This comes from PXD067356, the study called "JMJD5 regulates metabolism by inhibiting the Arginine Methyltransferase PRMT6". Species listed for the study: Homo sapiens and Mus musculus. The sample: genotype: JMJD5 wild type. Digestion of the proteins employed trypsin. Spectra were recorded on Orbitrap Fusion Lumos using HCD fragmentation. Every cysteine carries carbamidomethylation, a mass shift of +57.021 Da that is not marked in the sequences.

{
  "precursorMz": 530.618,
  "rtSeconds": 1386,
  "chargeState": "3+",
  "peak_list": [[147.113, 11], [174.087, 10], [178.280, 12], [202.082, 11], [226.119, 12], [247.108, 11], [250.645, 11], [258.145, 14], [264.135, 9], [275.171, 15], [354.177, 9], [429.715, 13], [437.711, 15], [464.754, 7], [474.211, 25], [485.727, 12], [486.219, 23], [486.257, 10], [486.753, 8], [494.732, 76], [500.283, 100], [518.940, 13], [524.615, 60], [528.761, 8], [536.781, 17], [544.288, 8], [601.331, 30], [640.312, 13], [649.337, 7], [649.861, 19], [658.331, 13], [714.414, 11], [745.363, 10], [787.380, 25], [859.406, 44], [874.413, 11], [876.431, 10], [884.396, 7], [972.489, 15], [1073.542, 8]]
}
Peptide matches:
1) QYLRNSNLTPQQK (99%)
Formula: C68H112N22O22 | Theoretical neutral mass: 1588.8322 Da | Matched intensity: 64% | Bond coverage: 6 of 12 | Neutral mass: 1588.832 Da
Peak labels:
147.113 y1
174.087 internal-NS-CO
202.082 internal-NS
226.119 internal-PQ
250.645 y4++
258.145 y2-NH3
264.135 a2
275.171 y2
354.177 internal-PQQ
429.715 b7-H2O++
486.257 b8-H2O++
486.753 b8-NH3++
500.283 y4
524.615 prec-H2O+++
536.781 b9-H2O++
544.288 b4-NH3
601.331 y5
649.337 b11-H2O++
649.861 y11++
714.414 y6
745.363 b6-NH3
859.406 b7-NH3
876.431 b7
972.489 b8-NH3
1073.542 b9-NH3